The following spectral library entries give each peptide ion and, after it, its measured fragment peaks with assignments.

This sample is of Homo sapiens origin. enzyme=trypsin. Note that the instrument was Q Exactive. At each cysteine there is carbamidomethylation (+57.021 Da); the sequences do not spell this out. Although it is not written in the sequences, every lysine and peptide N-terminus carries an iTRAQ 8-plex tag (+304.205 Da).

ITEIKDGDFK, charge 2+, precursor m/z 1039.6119
139.087	116	?
141.093	197	?
141.102	133	?
143.101	446	?
145.100	428	?
145.110	165	?
147.108	278	?
149.117	118	?
161.110	102	?
162.095	97	?
163.098	116	?
163.111	154	?
175.119	155	?
201.182	999	?
203.184	357	?
205.190	245	?
219.193	495	?
221.194	149	?
223.201	120	?
304.226	113	?
305.208	335	tag ion
390.299	131	a1
418.293	568	b1
426.771	118	?
440.262	104	?
451.315	252	y1
501.329	102	b2-H2O
519.345	99	b2
598.383	462	y2
648.383	357	b3
657.388	97	?
714.404	259	?
761.469	155	b4
770.433	240	y4
885.459	105	y5
928.559	105	?
930.522	116	?
1308.791	143	b6
1480.840	138	b8
1774.021	187	?
Posterior probability: 0.99

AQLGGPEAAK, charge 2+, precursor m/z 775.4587
110.072	237	?
139.087	162	?
141.093	226	?
143.100	313	?
145.100	335	?
145.110	161	?
147.109	235	?
149.116	157	?
159.104	126	?
163.098	104	?
163.111	149	?
175.119	107	?
201.183	999	?
203.184	480	?
205.190	297	?
219.193	430	?
221.194	207	?
223.201	132	?
227.103	133	?
304.226	108	?
305.209	227	tag ion
376.247	800	b1
393.272	107	?
418.294	117	?
433.265	102	?
451.315	431	y1
476.311	143	a2
504.305	693	b2
522.353	153	y2
589.394	148	a3
593.392	134	y3
617.390	301	b3
674.412	205	b4
731.432	284	b5
759.498	98	?
933.529	162	y7
957.528	124	b7
1028.564	122	b8
1046.616	107	y8
1245.716	257	?
Posterior probability: 0.99

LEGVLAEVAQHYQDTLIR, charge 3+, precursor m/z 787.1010
102.055	80	Imm-E
110.071	401	Imm-H
133.086	313	?
141.092	32	?
145.099	37	?
175.119	165	y1
177.111	102	?
201.086	74	internal-AE
201.181	74	?
219.192	58	?
227.200	999	?
255.085	33	?
259.092	82	?
301.128	38	internal-HY
302.682	32	?
305.208	33	tag ion
329.322	266	?
352.218	32	?
408.760	62	?
418.291	132	b1
444.279	29	?
451.168	38	?
502.335	190	y4
523.276	121	y8²⁺
547.333	62	b2
578.300	30	y9-H2O²⁺
578.794	64	y9-NH3²⁺
604.357	156	b3
674.480	78	?
675.426	30	a4
703.424	286	b4
745.419	154	y6
816.508	160	b5
887.543	121	b6
908.481	286	y7
1016.586	237	b7
1045.542	186	y8
1156.576	29	y9-NH3
1173.590	61	y9
1244.640	129	y10
Posterior probability: 0.99